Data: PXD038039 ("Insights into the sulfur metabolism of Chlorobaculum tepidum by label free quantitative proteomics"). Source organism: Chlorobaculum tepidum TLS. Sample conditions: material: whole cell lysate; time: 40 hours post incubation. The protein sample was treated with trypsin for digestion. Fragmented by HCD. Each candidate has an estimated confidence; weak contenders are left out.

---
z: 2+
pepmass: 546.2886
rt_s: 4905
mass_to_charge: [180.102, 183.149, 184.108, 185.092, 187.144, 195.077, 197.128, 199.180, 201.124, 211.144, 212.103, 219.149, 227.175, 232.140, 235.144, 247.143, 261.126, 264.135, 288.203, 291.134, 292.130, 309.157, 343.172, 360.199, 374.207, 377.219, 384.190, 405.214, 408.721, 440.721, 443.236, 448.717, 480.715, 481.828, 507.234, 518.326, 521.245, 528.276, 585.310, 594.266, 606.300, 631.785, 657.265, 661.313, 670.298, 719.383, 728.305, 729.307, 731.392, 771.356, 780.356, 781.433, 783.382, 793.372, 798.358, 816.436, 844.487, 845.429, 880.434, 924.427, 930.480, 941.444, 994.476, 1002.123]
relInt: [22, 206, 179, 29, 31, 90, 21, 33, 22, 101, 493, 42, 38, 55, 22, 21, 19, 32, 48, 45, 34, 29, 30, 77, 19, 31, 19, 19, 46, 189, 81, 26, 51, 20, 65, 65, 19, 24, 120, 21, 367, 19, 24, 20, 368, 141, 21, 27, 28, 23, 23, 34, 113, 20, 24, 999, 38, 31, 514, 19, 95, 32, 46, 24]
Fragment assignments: a2+ at 219.15, b2+ at 247.14, y3-NH3+ at 343.17, y3+ at 360.20, y5+ at 585.31, y7-CH4SO+ at 781.43, y7+ at 845.43
Proposed sequence: FVLM[Oxidation]PQNAR, 90%
Elemental formula: C48H78N14O13S; Theoretical neutral mass: 1090.5594 Da; Matched intensity: 6%; Bond coverage: 3 of 8; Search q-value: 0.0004; Protein: Indolepyruvate oxidoreductase subunit IorA (CT0114, Q8KG54); Taxon: Chlorobaculum tepidum; Neutral mass: 1090.563 Da; Order taken from the database: F1-V2, L3-M4, P5-Q6, N7-R9